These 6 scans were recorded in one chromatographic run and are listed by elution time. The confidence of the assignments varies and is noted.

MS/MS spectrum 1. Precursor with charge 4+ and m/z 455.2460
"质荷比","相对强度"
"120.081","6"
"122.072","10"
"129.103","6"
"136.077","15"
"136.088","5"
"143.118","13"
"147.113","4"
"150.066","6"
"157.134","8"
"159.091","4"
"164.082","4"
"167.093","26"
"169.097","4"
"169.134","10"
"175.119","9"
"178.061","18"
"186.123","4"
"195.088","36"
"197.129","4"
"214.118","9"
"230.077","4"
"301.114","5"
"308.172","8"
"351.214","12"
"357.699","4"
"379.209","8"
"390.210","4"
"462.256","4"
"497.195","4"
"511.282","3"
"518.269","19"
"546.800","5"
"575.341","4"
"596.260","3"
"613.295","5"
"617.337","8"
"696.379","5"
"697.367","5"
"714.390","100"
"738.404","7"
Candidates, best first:
- VNVN[Deamidated]GGAIALGHPVGASGAR: 90%
PTMs: deamidation on N4; Molecular formula: C77H128N26O25
Matched peaks: {"175.119": "y1 +R", "390.210": "y4 +SGA", "518.269": "y6 +GA", "617.337": "y7 +V", "714.390": "y8 +P", "357.699": "y8^2", "511.282": "y11^2 +LGH", "546.800": "y12^2 +A", "214.118": "b2 +VN", "613.295": "b7", "696.379": "y8-18", "697.367": "y8-17", "186.123": "a2", "167.093": "GH-28 internal", "169.134": "PV-28 internal", "195.088": "GH internal", "197.129": "PV internal", "230.077": "N[Deamidated]GG internal", "301.114": "N[Deamidated]GGA internal", "308.172": "LGH internal", "379.209": "ALGH internal"}

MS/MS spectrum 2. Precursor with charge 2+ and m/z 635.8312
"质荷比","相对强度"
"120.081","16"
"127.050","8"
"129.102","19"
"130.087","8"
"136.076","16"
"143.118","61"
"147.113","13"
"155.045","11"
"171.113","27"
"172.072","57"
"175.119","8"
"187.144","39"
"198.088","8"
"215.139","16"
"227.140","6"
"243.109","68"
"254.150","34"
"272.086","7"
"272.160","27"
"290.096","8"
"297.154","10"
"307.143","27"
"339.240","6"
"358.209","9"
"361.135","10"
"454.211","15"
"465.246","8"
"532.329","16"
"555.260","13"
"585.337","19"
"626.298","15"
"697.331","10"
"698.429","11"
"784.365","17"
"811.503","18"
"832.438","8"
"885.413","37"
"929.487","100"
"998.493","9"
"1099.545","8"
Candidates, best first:
- GITITSAATFC[Carbamidomethyl]K as its M+1 isotope: 99%
PTMs: carbamidomethylation on C11; Molecular formula: C55H92N14O18S
Matched peaks: {"147.113": "y1 +K", "307.143": "y2 +C[Carbamidomethyl]", "454.211": "y3 +F", "555.260": "y4 +T", "626.298": "y5 +A", "697.331": "y6 +A", "784.365": "y7 +S", "885.413": "y8 +T", "998.493": "y9 +I", "1099.545": "y10 +T", "171.113": "b2 +GI", "272.160": "b3 +T", "129.102": "y1-18", "130.087": "y1-17", "254.150": "b3-18", "143.118": "a2", "187.144": "IT-28 internal", "215.139": "IT internal", "120.081": "imm(F)"}

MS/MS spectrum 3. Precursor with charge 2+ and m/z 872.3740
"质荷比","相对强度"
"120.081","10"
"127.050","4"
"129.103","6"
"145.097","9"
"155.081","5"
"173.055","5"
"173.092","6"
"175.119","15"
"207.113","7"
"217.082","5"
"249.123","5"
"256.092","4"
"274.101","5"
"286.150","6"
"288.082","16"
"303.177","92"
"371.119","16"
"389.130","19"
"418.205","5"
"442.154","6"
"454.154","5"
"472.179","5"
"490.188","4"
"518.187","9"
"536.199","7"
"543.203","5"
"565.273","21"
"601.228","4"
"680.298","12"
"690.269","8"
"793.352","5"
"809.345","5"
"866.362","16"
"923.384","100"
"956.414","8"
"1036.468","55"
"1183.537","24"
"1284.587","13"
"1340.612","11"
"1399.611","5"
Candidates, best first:
- ATN[Deamidated]GDTFLGGEDFDQR: 98%
PTMs: deamidation on N3; Molecular formula: C73H106N20O30
Matched peaks: {"175.119": "y1 +R", "303.177": "y2 +Q", "418.205": "y3 +D", "565.273": "y4 +F", "680.298": "y5 +D", "809.345": "y6 +E", "866.362": "y7 +G", "923.384": "y8 +G", "1036.468": "y9 +L", "1183.537": "y10 +F", "1284.587": "y11 +T", "1399.611": "y12 +D", "173.092": "b2 +AT", "286.150": "y2-17", "155.081": "b2-18", "442.154": "b5-18", "543.203": "b6-18", "690.269": "b7-18", "145.097": "a2", "173.055": "N[Deamidated]G internal", "217.082": "TN[Deamidated] internal", "249.123": "TF internal", "256.092": "TN[Deamidated]G-18 internal", "274.101": "TN[Deamidated]G internal", "288.082": "N[Deamidated]GD internal", "389.130": "TN[Deamidated]GD internal", "120.081": "imm(F)"}

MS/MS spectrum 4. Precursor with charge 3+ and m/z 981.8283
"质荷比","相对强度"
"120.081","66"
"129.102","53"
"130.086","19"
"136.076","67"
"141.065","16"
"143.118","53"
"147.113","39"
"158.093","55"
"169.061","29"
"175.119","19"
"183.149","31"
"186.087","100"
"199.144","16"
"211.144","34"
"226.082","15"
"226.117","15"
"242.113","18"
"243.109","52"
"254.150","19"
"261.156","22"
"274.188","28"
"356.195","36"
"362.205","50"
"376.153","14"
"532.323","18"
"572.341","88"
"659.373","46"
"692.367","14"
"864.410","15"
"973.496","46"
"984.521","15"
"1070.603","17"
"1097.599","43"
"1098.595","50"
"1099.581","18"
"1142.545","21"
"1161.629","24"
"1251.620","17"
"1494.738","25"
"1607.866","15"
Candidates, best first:
- NAGFDGVEIHSAHGYLLNQFLSPITNK as its M+1 isotope: 90%
PTMs: none; Molecular formula: C133H200N36O40
Matched peaks: {"147.113": "y1 +K", "261.156": "y2 +N", "362.205": "y3 +T", "572.341": "y5 +PI", "659.373": "y6 +S", "1161.629": "y10", "1607.866": "y14", "186.087": "b2 +NA", "243.109": "b3 +G", "129.102": "y1-18", "130.086": "y1-17", "169.061": "b2-17", "226.082": "b3-17", "158.093": "a2", "183.149": "PI-28 internal", "211.144": "PI internal", "356.195": "LNQ internal", "120.081": "imm(F)", "136.076": "imm(Y)"}

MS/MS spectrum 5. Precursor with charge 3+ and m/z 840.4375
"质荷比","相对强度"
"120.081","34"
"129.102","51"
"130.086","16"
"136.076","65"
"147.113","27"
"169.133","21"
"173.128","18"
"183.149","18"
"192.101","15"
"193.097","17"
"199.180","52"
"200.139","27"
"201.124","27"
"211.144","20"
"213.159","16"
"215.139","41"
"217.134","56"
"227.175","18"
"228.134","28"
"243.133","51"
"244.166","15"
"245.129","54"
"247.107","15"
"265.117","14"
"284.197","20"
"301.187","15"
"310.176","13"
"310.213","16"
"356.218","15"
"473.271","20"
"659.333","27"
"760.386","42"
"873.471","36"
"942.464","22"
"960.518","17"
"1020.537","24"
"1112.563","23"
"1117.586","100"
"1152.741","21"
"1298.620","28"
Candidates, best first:
- IELSSSTQTNINLPFITADATGPK as its M+1 isotope: 65%
- IELSSSTQTN[Deamidated]INLPFITADATGPK: 10%
- IELSSSTQTNIN[Deamidated]LPFITADATGPK: 10%
- something unlisted: 15%
The extra dalton could be deamidation or an isotope peak.
Matched peaks, assuming the first: {"147.113": "y1 +K", "244.166": "y2 +P", "301.187": "y3 +G", "473.271": "y5 +AT", "659.333": "y7 +AD", "760.386": "y8 +T", "873.471": "y9 +I", "1020.537": "y10 +F", "1117.586": "y11 +P", "243.133": "b2 +IE", "356.218": "b3 +L", "129.102": "y1-18", "130.086": "y1-17", "228.134": "y5-18^2", "215.139": "a2", "173.128": "LS-28 internal", "183.149": "LP-28 internal", "201.124": "LS internal", "211.144": "LP internal", "217.134": "PF-28 internal", "245.129": "PF internal", "120.081": "imm(F)"}

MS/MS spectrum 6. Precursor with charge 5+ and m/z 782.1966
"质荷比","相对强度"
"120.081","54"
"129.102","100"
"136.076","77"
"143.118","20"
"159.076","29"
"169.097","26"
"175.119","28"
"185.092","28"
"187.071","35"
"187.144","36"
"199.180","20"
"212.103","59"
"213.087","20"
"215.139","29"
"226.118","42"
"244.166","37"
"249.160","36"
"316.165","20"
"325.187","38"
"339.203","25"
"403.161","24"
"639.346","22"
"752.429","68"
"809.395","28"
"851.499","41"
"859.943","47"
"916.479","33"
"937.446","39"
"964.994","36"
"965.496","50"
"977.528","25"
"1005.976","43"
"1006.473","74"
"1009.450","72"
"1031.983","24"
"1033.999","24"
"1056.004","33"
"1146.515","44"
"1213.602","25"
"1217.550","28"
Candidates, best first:
- DALKPNLVQTLEGTPAFVHGGPFANIAHGC[Carbamidomethyl]NSIMATR as its M+2 isotope: 80%
- DALKPNLVQ[Deamidated]TLEGTPAFVHGGPFANIAHGC[Carbamidomethyl]NSIMATR as its M+1 isotope: 5%
- something unlisted: 15%
The extra dalton could be deamidation or an isotope peak.
Matched peaks, assuming the first: {"175.119": "y1 +R", "1009.450": "y9", "1146.515": "y10 +H", "1217.550": "y11 +A", "937.446": "y18^2", "1005.976": "y19^2 +H", "187.071": "b2 +DA", "639.346": "b6", "752.429": "b7 +L", "851.499": "b8 +V", "159.076": "a2", "212.103": "GGP internal", "316.165": "PAF internal", "325.187": "PNL internal", "120.081": "imm(F)", "1006.473": "y19^2 isotope"}

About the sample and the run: Sample conditions: organism: Clostridium kluyveri-dominated enrichment culture; material: cell pellet; medium: mineral medium. Cleaved with trypsin. Measured on Q Exactive (HCD).